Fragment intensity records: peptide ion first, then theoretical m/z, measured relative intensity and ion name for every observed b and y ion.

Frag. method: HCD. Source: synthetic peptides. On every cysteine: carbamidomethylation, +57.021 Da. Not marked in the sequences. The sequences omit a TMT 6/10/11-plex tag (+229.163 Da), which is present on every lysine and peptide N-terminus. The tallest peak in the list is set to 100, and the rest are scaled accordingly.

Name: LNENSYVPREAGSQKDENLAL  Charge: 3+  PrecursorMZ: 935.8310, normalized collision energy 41
(132.102, 11) [y1]  (203.139, 8) [y2]
(343.254, 87) [b1]  (457.297, 61) [b2]
(586.340, 58) [b3]  (651.854, 8) [b9++]
(652.356, 4) [y10++]  (700.383, 55) [b4]
(716.375, 9) [b10++]  (787.415, 100) [b5]
(830.447, 3) [y13++]  (887.950, 6) [b14++]
(950.478, 68) [b6]  (1010.039, 4) [y16++]
(1049.547, 38) [b7]  (1110.577, 7) [y18++]
(1245.635, 3) [b18++]

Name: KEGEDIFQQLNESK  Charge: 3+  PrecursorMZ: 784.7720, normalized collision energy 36
(294.218, 1) [b1++]  (358.739, 4) [b2++]
(376.276, 12) [y1]  (451.771, 5) [b4++]
(463.308, 25) [y2]  (509.284, 100) [b5++]
(565.827, 29) [b6++]  (587.428, 3) [b1]
(592.350, 15) [y3]  (639.361, 27) [b7++]
(703.390, 34) [b8++]  (706.393, 34) [y4]
(767.419, 26) [b9++]  (819.477, 20) [y5]
(823.961, 4) [b10++]  (880.983, 2) [b11++]
(902.535, 2) [b4]  (945.504, 1) [b12++]
(947.536, 9) [y6]  (1017.562, 15) [b5]
(1075.594, 5) [y7]  (1130.646, 6) [b6]
(1222.663, 3) [y8]  (1277.714, 6) [b7]
(1335.747, 2) [y9]  (1405.773, 4) [b8]

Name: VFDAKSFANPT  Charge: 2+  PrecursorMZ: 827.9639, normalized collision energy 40
(217.118, 58) [y2]  (329.239, 65) [b1]
(331.161, 2) [y3]  (476.307, 20) [b2]
(510.318, 18) [b5++]  (553.834, 34) [b6++]
(591.334, 100) [b3]  (627.368, 38) [b7++]
(662.371, 19) [b4]  (662.887, 21) [b8++]
(719.908, 35) [b9++]  (1019.629, 6) [b5]
(1064.594, 5) [y8]  (1106.661, 5) [b6]
(1253.729, 5) [b7]

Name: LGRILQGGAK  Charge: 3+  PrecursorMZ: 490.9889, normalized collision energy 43
(224.160, 2) [y2++]  (278.692, 43) [b3++]
(343.254, 34) [b1]  (376.276, 100) [y1]
(391.776, 5) [b5++]  (400.276, 16) [b2]
(447.313, 19) [y2]  (455.805, 4) [b6++]
(484.316, 6) [b7++]  (504.334, 28) [y3]
(512.827, 5) [b8++]  (548.345, 7) [b9++]
(556.377, 7) [b3]  (561.356, 94) [y4]
(564.856, 12) [y9++]  (689.414, 27) [y5]
(782.545, 5) [b5]  (802.498, 14) [y6]
(915.582, 5) [y7]

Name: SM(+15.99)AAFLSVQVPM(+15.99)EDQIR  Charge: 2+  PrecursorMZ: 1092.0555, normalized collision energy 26
(175.119, 29) [y1]  (416.262, 57) [y3]
(531.289, 29) [y4]  (535.275, 14) [b3]
(606.312, 14) [b4]  (753.380, 29) [b5]
(866.464, 43) [b6]  (904.419, 100) [y7]
(953.496, 14) [b7]  (1003.488, 14) [y8]
(1052.565, 29) [b8]  (1131.546, 14) [y9]
(1180.623, 29) [b9]  (1279.692, 43) [b10]
(1317.647, 29) [y11]

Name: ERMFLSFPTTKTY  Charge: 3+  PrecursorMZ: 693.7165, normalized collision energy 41
(182.081, 19) [y1]  (258.161, 55) [b2++]
(283.129, 17) [y2]  (323.681, 19) [b3++]
(359.213, 20) [b1]  (397.215, 40) [b4++]
(453.757, 33) [b5++]  (470.271, 13) [y6++]
(497.273, 100) [b6++]  (515.314, 16) [b2]
(570.807, 36) [b7++]  (587.321, 3) [y8++]
(619.334, 16) [b8++]  (640.387, 59) [y3]
(646.354, 8) [b3]  (669.858, 9) [b9++]
(720.381, 7) [b10++]  (741.434, 79) [y4]
(793.423, 19) [b4]  (842.482, 70) [y5]
(860.968, 3) [y12++]  (906.507, 13) [b5]
(939.535, 91) [y6]  (949.534, 11) [b12++]
(993.539, 39) [b6]  (1086.603, 5) [y7]
(1140.607, 19) [b7]  (1173.635, 4) [y8]

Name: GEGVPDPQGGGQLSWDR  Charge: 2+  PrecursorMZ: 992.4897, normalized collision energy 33
(175.119, 18) [y1]  (287.192, 5) [b1]
(290.146, 2) [y2]  (416.234, 14) [b2]
(473.256, 34) [b3]  (476.225, 2) [y3]
(563.257, 4) [y4]  (572.324, 33) [b4]
(600.791, 1) [y11++]  (676.341, 2) [y5]
(784.404, 49) [b6]  (861.421, 2) [y7]
(918.443, 2) [y8]  (975.464, 7) [y9]
(1009.515, 2) [b8]  (1103.523, 2) [y10]
(1200.576, 100) [y11]  (1308.638, 1) [b12]
(1315.603, 1) [y12]  (1412.655, 11) [y13]
(1568.745, 2) [y15]  (1809.860, 1) [b16]

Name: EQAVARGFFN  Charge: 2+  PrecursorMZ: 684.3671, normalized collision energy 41
(133.061, 17) [y1]  (280.129, 15) [y2]
(359.213, 39) [b1]  (442.761, 18) [b6++]
(471.272, 8) [b7++]  (487.271, 45) [b2]
(544.806, 11) [b8++]  (558.308, 100) [b3]
(618.340, 12) [b9++]  (657.377, 89) [b4]
(711.357, 8) [y6]  (728.414, 40) [b5]
(810.426, 6) [y7]  (881.463, 13) [y8]
(1009.521, 17) [y9]

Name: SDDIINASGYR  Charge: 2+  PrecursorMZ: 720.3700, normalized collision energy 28
(175.119, 44) [y1]  (317.202, 10) [b1]
(338.182, 4) [y2]  (395.204, 7) [y3]
(432.229, 32) [b2]  (482.236, 8) [y4]
(547.256, 100) [b3]  (553.273, 10) [y5]
(660.340, 57) [b4]  (667.316, 14) [y6]
(773.424, 34) [b5]  (780.400, 17) [y7]
(887.467, 27) [b6]  (893.484, 69) [y8]
(958.504, 14) [b7]  (1008.511, 42) [y9]
(1045.536, 10) [b8]  (1102.558, 13) [b9]
(1123.538, 13) [y10]  (1265.621, 17) [b10]

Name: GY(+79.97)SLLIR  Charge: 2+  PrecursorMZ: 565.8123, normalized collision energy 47
(175.119, 100) [y1]  (287.192, 12) [b1]
(288.203, 18) [y2]  (301.205, 5) [y5++]
(401.287, 8) [y3]  (514.371, 3) [y4]
(530.221, 11) [b2]  (601.403, 3) [y5]
(617.253, 31) [b3]  (730.337, 22) [b4]
(843.422, 6) [b5]  (844.433, 2) [y6]

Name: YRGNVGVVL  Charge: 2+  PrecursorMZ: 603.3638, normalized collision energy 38
(132.102, 10) [y1]  (231.170, 32) [y2]
(360.703, 8) [b4++]  (393.234, 2) [b1]
(410.237, 5) [b5++]  (438.748, 87) [b6++]
(488.282, 100) [b7++]  (537.817, 44) [b8++]
(549.335, 2) [b2]  (720.399, 3) [b4]
(819.467, 2) [b5]  (876.489, 26) [b6]
(975.557, 27) [b7]  (1074.626, 2) [b8]

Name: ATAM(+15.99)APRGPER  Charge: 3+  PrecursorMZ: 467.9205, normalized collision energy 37
(175.119, 100) [y1]  (301.207, 8) [b1]
(356.198, 29) [y6++]  (391.717, 31) [y7++]
(401.214, 11) [y3]  (402.255, 18) [b2]
(458.236, 48) [y4]  (473.292, 85) [b3]
(501.274, 6) [b8++]  (551.277, 5) [y10++]
(614.337, 21) [y5]  (620.328, 16) [b4]
(691.365, 10) [b5]

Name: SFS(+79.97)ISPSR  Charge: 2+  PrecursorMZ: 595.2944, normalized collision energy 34
(175.119, 100) [y1]  (262.151, 6) [y2]
(317.202, 43) [b1]  (359.204, 99) [y3]
(446.236, 57) [y4]  (464.271, 41) [b2]
(559.320, 80) [y5]